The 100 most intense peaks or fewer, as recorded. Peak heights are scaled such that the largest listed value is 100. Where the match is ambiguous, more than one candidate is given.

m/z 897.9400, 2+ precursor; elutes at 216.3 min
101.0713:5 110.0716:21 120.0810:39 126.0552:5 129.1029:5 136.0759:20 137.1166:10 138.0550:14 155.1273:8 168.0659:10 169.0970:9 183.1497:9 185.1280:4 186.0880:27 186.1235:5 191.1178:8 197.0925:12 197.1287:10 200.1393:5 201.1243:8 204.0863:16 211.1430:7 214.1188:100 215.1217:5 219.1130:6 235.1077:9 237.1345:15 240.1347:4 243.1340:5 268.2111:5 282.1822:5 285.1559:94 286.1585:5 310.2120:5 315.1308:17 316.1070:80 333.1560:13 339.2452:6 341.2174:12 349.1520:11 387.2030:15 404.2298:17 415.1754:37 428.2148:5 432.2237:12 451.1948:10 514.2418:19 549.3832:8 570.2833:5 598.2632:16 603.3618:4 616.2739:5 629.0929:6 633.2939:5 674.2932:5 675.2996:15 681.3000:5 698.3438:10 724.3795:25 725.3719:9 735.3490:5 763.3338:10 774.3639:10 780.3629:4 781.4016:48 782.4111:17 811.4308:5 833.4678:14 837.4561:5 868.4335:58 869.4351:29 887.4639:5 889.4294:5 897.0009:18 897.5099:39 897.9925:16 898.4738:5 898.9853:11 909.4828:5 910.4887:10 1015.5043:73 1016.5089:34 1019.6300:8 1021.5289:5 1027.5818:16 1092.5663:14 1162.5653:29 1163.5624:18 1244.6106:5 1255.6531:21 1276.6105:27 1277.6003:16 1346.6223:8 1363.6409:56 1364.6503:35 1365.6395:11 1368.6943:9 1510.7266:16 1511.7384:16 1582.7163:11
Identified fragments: [(316.1070, "y2 +HC(+57.02)"), (415.1754, "y3 +V"), (514.2418, "y4 +V"), (724.3795, "y6 +PI"), (781.4016, "y7 +G"), (868.4335, "y8 +S"), (1015.5043, "y9 +F"), (1162.5653, "y10 +F"), (1276.6105, "y11 +N"), (1363.6409, "y12 +S"), (1510.7266, "y13 +F"), (214.1188, "b2 +VN"), (285.1559, "b3 +A"), (432.2237, "b4 +F"), (633.2939, "b6 +SN"), (780.3629, "b7 +F"), (1346.6223, "y12-NH3"), (197.0925, "b2-NH3"), (616.2739, "b6-NH3"), (763.3338, "b7-NH3"), (186.1235, "a2"), (404.2298, "a4"), (889.4294, "p-NH3++"), (183.1497, "PI-CO internal"), (186.0880, "NA internal"), (191.1178, "AF-CO internal"), (211.1430, "PI internal"), (219.1130, "AF internal"), (235.1077, "FS internal"), (237.1345, "VH internal"), (310.2120, "PIV internal"), (333.1560, "NAF internal"), (349.1520, "FSN internal"), (110.0716, "imm(H)"), (120.0810, "imm(F)"), (215.1217, "b2 isotope"), (286.1585, "b3 isotope"), (782.4111, "y7 isotope"), (869.4351, "y8 isotope"), (1016.5089, "y9 isotope"), (1163.5624, "y10 isotope"), (1364.6503, "y12 isotope"), (1511.7384, "y13 isotope")]
Ranking:
1. VNAFSNFFSGPIVVHC(+57.02) [99%]
Molecular formula: C83H119N21O22S
Mass error: +5.3 ppm
Explained intensity: 66%
Bond coverage: 12 of 15
Species: Homo sapiens
Residues the ladder does not order: V1-N2, P11-I12, H15-C16

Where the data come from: The sample originates from Homo sapiens. Experimental condition: material: formalin-fixed paraffin-embedded tumor tissue; clinical group: diffuse large B-cell lymphoma; mixed: patient tumor and super-SILAC cell line standard; extract: tryptic peptides, strong anion exchange fractionation. Peptide fragmentation: HCD.